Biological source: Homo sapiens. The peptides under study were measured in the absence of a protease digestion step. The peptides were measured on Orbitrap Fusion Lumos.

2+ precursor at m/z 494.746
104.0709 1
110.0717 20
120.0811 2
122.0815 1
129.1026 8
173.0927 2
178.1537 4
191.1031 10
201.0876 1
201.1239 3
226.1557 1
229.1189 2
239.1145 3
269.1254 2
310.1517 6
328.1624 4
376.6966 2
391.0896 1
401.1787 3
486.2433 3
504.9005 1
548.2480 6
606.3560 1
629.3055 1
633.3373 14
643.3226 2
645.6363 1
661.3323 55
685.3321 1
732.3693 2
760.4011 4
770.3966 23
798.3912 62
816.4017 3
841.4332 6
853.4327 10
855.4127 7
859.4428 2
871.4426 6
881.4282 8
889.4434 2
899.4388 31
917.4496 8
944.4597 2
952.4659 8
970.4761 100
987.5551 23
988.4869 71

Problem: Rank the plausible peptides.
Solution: ERDFIHTA (confidence 99%)

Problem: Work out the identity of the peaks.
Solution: 988.4869 [precursor], 798.3912 [b6], 661.3323 [b5], 899.4388 [b7], 770.3966 [a6], 110.0717 [H immonium], 633.3373 [a5], 191.1031 [y2], 881.4282 [b7-18], 310.1517 [y3-18], 841.4332 [y7-18], 548.2480 [b4], 871.4426 [a7], 328.1624 [y3], 239.1145 [int HT], 401.1787 [b3], 120.0811 [F immonium], 173.0927 [y2-18], 859.4428 [y7], 643.3226 [b5-18], 269.1254 [b2-17], 685.3321 [y6-18]

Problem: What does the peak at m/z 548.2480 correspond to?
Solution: The m/z 548.2480 peak is b4, meaning the first 4 residues (ERDF), charge 1+.

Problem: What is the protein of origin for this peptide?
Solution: Endophilin-B2 (SH3GLB2, Q9NR46), residues 129 to 136.